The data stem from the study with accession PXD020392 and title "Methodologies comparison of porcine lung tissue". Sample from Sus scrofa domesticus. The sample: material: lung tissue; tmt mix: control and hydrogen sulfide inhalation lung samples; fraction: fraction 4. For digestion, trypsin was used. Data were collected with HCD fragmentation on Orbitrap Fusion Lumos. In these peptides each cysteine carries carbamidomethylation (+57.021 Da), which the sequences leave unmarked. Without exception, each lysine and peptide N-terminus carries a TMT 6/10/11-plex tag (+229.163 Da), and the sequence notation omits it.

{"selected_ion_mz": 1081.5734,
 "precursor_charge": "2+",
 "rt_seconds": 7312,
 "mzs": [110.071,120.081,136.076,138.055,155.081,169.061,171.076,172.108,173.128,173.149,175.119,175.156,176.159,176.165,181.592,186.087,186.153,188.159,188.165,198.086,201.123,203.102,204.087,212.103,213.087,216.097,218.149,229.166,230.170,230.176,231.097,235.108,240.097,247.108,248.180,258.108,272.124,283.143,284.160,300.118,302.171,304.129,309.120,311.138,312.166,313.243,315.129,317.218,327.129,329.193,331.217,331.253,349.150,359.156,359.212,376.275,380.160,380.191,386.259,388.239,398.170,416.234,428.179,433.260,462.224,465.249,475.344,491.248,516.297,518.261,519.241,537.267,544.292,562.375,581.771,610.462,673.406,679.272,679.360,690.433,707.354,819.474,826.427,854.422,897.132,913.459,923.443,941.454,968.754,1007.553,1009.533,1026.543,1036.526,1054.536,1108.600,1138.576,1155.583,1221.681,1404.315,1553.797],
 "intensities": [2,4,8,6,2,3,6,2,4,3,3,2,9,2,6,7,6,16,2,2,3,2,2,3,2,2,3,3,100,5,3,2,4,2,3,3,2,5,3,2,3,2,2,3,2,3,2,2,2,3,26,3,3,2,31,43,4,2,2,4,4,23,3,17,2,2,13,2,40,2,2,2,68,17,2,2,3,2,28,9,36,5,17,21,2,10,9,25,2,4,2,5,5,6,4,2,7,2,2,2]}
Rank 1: EGQYFSLTSTEQSVK, confident, 99%
Formula: C90[13C]8H154N20[15N]2O32
Mass error: +0.6 ppm
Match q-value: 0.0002
Precursor neutral mass: 2161.132 Da
Order not shown by the fragments: S9-T10
Peak labels:
mz,ion
376.275,y1
475.344,y2
562.375,y3
690.433,y4
819.474,y5
1007.553,y7
1108.600,y8
1221.681,y9
359.212,b1
416.234,b2
544.292,b3
707.354,b4
854.422,b5
941.454,b6
1054.536,b7
1155.583,b8
673.406,y4-NH3
923.443,b6-H2O
1036.526,b7-H2O
331.217,a1
388.239,a2
516.297,a3
679.360,a4
826.427,a5
913.459,a6
1026.543,a7
173.128,int SL-CO
186.087,int GQ
198.086,int QS-H2O
201.123,int SL
203.102,int TE-CO
213.087,int TE-H2O
216.097,int QS
231.097,int TE
235.108,int FS
240.097,int EQ-H2O
258.108,int EQ
283.143,int YF-CO
284.160,int SLT-H2O
302.171,int SLT
311.138,int YF
349.150,int GQY
359.156,int TEQ
380.160,int YFS-H2O
398.170,int YFS
120.081,imm(F)
136.076,imm(Y)
230.170,tag ion